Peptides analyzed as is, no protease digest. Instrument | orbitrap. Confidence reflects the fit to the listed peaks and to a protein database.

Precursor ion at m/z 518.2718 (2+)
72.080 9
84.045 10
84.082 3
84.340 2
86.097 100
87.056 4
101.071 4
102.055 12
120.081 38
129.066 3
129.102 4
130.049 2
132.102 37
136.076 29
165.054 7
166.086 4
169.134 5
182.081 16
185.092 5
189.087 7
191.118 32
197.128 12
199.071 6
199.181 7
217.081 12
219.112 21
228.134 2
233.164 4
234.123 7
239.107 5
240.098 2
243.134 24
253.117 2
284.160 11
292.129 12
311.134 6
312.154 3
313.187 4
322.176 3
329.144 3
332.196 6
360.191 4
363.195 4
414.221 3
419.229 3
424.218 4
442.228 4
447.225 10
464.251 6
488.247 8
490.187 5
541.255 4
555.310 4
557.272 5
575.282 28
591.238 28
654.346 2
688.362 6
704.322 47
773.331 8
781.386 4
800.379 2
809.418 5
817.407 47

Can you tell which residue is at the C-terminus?
Leucine or isoleucine, symbol L/I.

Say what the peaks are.
132.102: y1+ +L | 185.092: b2+ +SP | 284.160: b3+ +V | 447.225: b4+ +Y | 575.282: b5+ +Q | 688.362: b6+ +I | 243.134: y2-H2O+ | 557.272: b5-H2O+ | 419.229: a4+ | 360.191: int. PVY | 488.247: int. PVYQ | 72.080: immonium V | 84.045: immonium E-H2O | 86.097: immonium L/I | 101.071: immonium Q | 102.055: immonium E | 136.076: immonium Y

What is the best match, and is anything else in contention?
SPVYQISEL
Conf.: 0.99

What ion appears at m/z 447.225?
m/z 447.225 = b4+; the first 4 residues (SPVY), charge 1+.

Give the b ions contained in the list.
b2, b3, b4, b5 and b6.

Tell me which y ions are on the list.
y1.